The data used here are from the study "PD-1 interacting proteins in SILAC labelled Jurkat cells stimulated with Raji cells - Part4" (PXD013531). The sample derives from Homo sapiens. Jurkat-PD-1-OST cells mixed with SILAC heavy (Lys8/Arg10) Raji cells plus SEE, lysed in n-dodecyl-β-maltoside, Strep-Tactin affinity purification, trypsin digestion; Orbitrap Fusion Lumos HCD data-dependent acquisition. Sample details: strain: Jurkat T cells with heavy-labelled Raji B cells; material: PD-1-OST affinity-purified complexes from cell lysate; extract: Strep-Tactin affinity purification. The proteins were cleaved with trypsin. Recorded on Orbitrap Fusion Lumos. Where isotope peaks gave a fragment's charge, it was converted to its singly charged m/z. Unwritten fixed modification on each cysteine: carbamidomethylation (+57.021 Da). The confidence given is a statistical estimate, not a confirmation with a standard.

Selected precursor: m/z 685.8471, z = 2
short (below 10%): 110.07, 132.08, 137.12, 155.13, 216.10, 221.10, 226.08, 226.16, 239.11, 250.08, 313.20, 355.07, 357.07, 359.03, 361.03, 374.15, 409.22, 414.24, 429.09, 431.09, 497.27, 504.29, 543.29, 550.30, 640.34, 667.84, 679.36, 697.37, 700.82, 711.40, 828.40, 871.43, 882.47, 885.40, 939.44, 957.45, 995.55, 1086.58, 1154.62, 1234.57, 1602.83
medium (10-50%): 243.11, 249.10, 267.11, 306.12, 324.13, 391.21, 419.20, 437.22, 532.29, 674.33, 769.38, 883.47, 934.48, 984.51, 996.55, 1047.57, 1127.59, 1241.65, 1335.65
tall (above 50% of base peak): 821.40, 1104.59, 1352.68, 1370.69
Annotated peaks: y1 +K[+8.0142] (155.13), y2 +A (226.16), y3 +S (313.20), y4 +T (414.24), y5 +E (543.29), y6 +M (674.33), y7 +F (821.40), y8 +I (934.48), y9 +L (1047.57), y10 +G (1104.59), y11 +H (1241.65), b2 +EH (267.11), b3 +G (324.13), b4 +L (437.22), b5 +I (550.30), b6 +F (697.37), b7 +M (828.40), b8 +E (957.45), y1-H2O (137.12), y10-H2O (1086.58), b2-H2O (249.10), b3-H2O (306.12), b4-H2O (419.20), b5-H2O (532.29), b6-H2O (679.36), b8-H2O (939.44), a2 (239.11), a4 (409.22), parent (1370.69), imm(H) (110.07)
Best hit: EHGLIFMETSAK[+8.0142]
Estimated probability: 99%
Other candidates: none in contention
Molecular formula: C54[13C]6H95N13[15N]2O19S
Theoretical neutral mass: 1369.6791 Da
Precursor error: +0.4 ppm
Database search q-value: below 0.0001